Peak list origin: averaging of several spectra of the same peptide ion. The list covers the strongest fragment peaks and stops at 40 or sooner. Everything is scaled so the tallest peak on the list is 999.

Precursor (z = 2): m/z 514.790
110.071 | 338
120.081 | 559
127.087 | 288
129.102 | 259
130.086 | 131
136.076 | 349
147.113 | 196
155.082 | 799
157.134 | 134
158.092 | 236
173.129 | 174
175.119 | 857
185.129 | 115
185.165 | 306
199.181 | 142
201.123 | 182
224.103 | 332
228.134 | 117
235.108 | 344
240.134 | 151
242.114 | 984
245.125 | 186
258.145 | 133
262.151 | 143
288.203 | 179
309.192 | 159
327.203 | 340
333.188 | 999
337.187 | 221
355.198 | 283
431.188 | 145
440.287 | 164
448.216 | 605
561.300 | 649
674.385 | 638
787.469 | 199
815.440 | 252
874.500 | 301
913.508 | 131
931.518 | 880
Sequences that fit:
* PGSLLIN[+0.9840]ASR	confident
Monoisotopic mass: 1027.5662 Da | Source protein: D-3-phosphoglycerate dehydrogenase (serA, P0A9T0) | Order not fixed by the main ion series: none
Labelled peaks: 175.119 y1, 262.151 y2, 333.188 y3, 448.216 y4, 561.300 y5, 674.385 y6, 787.469 y7, 874.500 y8, 931.518 y9, 155.082 b2, 242.114 b3, 355.198 b4, 158.092 y1-NH3, 245.125 y2-NH3, 431.188 y4-NH3, 913.508 y9-H2O, 224.103 b3-H2O, 337.187 b4-H2O, 127.087 a2, 327.203 a4, 173.129 int. SL-CO, 201.123 int. SL, 240.134 int. GSL-H2O, 258.145 int. GSL

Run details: The analysed material came from Escherichia coli. These are HCD spectra.